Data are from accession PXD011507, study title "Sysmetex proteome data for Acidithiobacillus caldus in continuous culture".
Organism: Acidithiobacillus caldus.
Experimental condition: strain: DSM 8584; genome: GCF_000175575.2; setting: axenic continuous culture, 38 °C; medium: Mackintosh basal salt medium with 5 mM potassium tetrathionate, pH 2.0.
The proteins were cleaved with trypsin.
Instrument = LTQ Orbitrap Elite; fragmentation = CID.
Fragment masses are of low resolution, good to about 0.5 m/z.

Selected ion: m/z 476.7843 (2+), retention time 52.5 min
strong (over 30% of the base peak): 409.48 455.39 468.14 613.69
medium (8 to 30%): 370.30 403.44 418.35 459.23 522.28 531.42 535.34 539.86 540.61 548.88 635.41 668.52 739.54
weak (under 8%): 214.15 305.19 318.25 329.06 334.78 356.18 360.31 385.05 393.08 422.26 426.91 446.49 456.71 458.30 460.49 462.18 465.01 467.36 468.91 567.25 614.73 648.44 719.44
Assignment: [Carbamyl]-GLAHLLASK (0.75) or none of these (0.25)
Ions assigned: parent-H2O++ 468.14; y6 668.52; y7++ 370.30; y5 531.42; y4 418.35; y7 739.54; b5 535.34; b7 719.44; b2 214.15; b6 648.44; y6++ 334.78; b4 422.26; y8++ 426.91; y3 305.19